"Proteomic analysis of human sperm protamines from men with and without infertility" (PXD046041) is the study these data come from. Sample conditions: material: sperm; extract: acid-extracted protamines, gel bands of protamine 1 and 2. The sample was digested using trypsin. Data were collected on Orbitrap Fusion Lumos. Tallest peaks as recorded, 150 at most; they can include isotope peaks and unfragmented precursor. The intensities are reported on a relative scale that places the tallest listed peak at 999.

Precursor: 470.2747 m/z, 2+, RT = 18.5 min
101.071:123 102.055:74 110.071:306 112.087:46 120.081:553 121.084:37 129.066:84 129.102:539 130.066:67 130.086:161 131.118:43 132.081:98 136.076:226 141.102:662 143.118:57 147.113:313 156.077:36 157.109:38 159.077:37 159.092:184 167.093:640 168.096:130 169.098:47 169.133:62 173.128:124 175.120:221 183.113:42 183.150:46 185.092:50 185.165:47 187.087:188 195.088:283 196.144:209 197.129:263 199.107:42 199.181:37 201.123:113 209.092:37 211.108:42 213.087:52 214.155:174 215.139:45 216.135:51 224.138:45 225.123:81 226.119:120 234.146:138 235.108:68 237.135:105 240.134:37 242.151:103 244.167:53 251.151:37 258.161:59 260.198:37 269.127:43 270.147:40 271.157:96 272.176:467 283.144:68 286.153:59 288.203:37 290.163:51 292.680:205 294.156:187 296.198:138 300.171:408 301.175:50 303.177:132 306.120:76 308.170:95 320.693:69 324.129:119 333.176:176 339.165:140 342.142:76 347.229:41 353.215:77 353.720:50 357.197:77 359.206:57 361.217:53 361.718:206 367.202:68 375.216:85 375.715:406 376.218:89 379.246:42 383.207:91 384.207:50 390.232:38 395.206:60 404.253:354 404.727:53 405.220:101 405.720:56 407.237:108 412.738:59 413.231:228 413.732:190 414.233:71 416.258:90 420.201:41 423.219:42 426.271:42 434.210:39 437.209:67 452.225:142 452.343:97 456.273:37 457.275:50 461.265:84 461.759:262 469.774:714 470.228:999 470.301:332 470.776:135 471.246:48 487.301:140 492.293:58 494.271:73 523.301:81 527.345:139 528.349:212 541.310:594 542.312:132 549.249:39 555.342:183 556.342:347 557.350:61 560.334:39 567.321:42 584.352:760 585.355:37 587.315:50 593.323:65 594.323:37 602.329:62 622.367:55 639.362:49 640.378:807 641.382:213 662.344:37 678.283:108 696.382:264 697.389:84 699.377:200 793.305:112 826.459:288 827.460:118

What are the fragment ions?
147.113 [y1] | 234.146 [y2] | 347.229 [y3] | 404.253 [y4] | 541.310 [y5] | 271.157 [y5++] | 640.378 [y6] | 320.693 [y6++] | 826.459 [y7] | 300.171 [b2] | 593.323 [b5] | 129.102 [y1-H2O] | 130.086 [y1-NH3] | 216.135 [y2-H2O] | 523.301 [y5-H2O] | 622.367 [y6-H2O] | 404.727 [y7-H2O++] | 405.220 [y7-NH3++] | 272.176 [a2] | 461.265 [prec-H2O++] | 461.759 [prec-NH3++] | 294.156 [int VHG] | 308.170 [int HGL] | 395.206 [int HGLS] | 407.237 [int VHGL] | 110.071 [immonium H] | 159.092 [immonium W] | 301.175 [b2 isotope] | 405.720 [y7-NH3++ isotope] | 542.312 [y5 isotope] | 594.323 [b5 isotope] | 641.382 [y6 isotope] | 827.460 [y7 isotope]

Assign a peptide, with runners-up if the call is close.
LWVHGLSK, almost certain, 99%

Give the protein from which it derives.
Semenogelin-2 (SEMG2, Q02383), residues 166 to 173; the same sequence is also encoded elsewhere (other genes: 1).

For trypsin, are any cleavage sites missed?
Count: 0.

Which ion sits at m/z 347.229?
The ion y3 gives the peak at m/z 347.229; it corresponds to the last 3 residues (LSK), charge 1+.

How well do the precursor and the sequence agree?
Taking 470.2742 as the calculated m/z, the error equals +1.1 ppm.